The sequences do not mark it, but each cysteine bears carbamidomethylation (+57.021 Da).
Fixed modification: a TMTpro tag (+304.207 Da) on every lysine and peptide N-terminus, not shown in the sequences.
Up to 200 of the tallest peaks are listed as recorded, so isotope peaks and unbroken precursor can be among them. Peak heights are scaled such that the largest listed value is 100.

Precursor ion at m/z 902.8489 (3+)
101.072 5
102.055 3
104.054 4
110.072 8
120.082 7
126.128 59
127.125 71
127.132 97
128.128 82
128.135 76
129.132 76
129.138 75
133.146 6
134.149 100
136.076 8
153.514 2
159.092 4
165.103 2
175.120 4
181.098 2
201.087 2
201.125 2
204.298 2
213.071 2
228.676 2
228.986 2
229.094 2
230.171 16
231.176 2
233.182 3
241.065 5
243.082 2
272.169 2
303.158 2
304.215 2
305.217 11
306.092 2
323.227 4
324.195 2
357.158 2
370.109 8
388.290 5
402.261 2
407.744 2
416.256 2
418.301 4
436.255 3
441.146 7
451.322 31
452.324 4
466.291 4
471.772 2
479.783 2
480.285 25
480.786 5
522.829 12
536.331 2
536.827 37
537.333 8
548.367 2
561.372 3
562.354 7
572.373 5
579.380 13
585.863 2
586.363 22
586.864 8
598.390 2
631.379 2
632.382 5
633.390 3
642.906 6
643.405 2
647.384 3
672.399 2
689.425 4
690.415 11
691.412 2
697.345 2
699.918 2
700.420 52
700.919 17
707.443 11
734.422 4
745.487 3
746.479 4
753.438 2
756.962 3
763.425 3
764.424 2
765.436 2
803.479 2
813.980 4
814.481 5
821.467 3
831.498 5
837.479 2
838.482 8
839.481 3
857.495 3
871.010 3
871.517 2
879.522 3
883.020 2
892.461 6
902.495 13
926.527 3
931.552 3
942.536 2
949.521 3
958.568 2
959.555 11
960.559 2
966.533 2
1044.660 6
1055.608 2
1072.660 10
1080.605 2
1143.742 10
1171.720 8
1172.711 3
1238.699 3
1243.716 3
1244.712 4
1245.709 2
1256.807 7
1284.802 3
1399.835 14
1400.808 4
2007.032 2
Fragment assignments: 134.149 reporter ion | 127.132 reporter ion | 128.128 reporter ion | 128.135 reporter ion | 129.132 reporter ion | 129.138 reporter ion | 127.125 reporter ion | 126.128 reporter ion | 700.420 b10^2 | 536.827 b7^2 | 451.322 y1 | 480.285 b6^2 | 586.363 b8^2 | 700.919 b10^2 13C | 1399.835 b10 | 579.380 y2 | 305.217 tag ion | 707.443 y3 | 690.415 y3-NH3 | 959.555 b6 | 1072.660 b7 | 838.482 y4 | 1171.720 b8 | 537.333 b7^2 13C | 586.864 b8^2 13C | 562.354 y2-NH3 | 1256.807 a9 | 1044.660 a7 | 133.146 reporter ion | 642.906 b9^2 | 814.481 b5-NH3 | 480.786 b6^2 13C | 101.072 immonium Q | 831.498 b5 | 104.054 immonium M | 813.980 b12^2 | 452.324 y1 13C | 1284.802 b9 | 756.962 b11^2 | 561.372 y2-H2O | 102.055 immonium E | 839.481 y4 13C | 821.467 y4-NH3 | 949.521 y5-NH3 | 926.527 b14-NH3^2 | 647.384 b3 | 871.010 b13^2 | 416.256 b5^2 | 942.536 b6-NH3 | 871.517 b13^2 13C | 1055.608 b7-NH3 | 960.559 b6 13C | 691.412 y3-NH3 13C | 966.533 y5 | 643.405 b9^2 13C | 324.195 b3^2 | 407.744 b5-NH3^2 | 229.094 internal NN | 471.772 b6-NH3^2
Possible sequences:
1. RGELAQLVIDLNNQMQQK | very strong, 99%
Chemical formula: C104[13C]14H202N30[15N]4O35S
Intensity explained: 80%
Protein match: Autophagy-related protein 16-1 (Atg16l1, Q8C0J2)
Residues: 103-120
Measured neutral mass: 2705.525 Da

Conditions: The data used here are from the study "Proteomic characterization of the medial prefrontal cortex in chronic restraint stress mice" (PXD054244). Origin (species): Mus musculus. Sample conditions: material: medial prefrontal cortex. The enzyme used for digestion was trypsin. Measured on Orbitrap Fusion Lumos.